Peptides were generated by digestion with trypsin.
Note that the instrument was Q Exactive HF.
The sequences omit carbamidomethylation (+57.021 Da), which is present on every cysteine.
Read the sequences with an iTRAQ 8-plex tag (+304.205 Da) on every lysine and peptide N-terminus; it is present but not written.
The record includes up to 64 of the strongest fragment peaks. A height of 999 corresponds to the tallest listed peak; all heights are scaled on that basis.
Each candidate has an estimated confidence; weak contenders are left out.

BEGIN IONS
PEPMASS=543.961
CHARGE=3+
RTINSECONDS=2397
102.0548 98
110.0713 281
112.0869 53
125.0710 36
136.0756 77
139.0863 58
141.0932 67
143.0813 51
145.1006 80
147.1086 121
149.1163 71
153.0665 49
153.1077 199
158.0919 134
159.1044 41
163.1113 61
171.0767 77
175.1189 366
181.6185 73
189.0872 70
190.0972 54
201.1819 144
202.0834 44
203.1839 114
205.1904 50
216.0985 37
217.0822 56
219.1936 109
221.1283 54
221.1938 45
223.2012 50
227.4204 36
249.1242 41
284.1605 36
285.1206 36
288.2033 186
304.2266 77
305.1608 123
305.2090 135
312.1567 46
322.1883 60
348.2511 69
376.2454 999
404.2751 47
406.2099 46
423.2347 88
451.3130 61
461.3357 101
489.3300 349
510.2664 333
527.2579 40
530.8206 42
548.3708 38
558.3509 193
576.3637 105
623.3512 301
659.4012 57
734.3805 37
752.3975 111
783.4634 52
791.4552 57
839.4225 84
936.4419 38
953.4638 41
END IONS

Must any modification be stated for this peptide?
The answer is no.

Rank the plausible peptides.
ALSTNSELSTFR (confidence 99%)

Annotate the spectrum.
175.1189 y(1); 322.1883 y(2); 423.2347 y(3); 510.2664 y(4); 623.3512 y(5); 752.3975 y(6); 839.4225 y(7); 953.4638 y(8); 376.2454 b(1); 489.3300 b(2); 576.3637 b(3); 791.4552 b(5); 158.0919 y(1)-NH3; 305.1608 y(2)-NH3; 406.2099 y(3)-NH3; 734.3805 y(6)-H2O; 936.4419 y(8)-NH3; 558.3509 b(3)-H2O; 659.4012 b(4)-H2O; 348.2511 a(1); 461.3357 a(2); 548.3708 a(3); 171.0767 ST-H2O internal; 189.0872 ST internal; 202.0834 NS internal; 216.0985 TN internal; 217.0822 SE internal; 221.1283 TF-CO internal; 249.1242 TF internal; 102.0548 imm. E; 112.0869 imm. R-NH3

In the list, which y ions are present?
y1, y2, y3, y4, y5, y6, y7 and y8.

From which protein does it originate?
Collectin-12 (COLEC12, A0A452F9T5), residues 90 to 101; number of other genes with the same peptide: 4.

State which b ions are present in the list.
b1, b2, b3 and b5.